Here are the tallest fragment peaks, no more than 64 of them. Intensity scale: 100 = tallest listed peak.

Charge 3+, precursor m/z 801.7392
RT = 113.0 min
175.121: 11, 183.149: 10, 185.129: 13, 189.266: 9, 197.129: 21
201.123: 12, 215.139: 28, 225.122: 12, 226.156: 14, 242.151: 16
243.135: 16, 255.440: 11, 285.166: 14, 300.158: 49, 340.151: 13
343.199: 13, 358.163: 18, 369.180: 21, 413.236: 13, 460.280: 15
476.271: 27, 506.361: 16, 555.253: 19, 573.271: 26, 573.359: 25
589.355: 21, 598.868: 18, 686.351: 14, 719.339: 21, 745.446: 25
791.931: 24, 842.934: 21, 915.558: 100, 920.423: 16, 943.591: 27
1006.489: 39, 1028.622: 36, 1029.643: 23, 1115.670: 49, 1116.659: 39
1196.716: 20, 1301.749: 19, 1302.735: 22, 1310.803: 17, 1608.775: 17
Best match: ELDLSNNC[Carbamidomethyl]M[Oxidation]GGPGVLQLLESLK (90%)
Chemical formula: C101H171N27O36S2; Mass error: +5.7 ppm; Intensity explained: 20%; Backbone bonds with an ion: 6 of 21; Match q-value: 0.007; From protein: Ribonuclease inhibitor (Rnh1, Q91VI7); Protein positions: 397-418; Protein's organism: Mus musculus; Measured neutral mass: 2402.196 Da
Annotated peaks: 215.139 a2 | 225.122 b2-H2O | 243.135 b2 | 340.151 b3-H2O | 358.163 b3 | 476.271 y4 | 589.355 y5 | 598.868 y11^2 | 943.591 y8 | 1196.716 y11
Likely also present: ADIWSLGITAIELAK, charge 2, m/z 800.96; its peaks: 300.158 b3 | 460.280 y4 | 573.271 b5 | 573.359 y5 | 686.351 b6 | 745.446 y7 | 915.558 y9 | 1115.670 y11 | 1301.749 y12

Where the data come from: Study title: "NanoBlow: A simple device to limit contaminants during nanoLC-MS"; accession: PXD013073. Biological source: Mus musculus. Sample details: material: brain tryptic digest; dose: 100 ng peptide injected. Proteins were subjected to digestion with trypsin. The mass spectrometer used was Q Exactive, with HCD as the fragmentation method.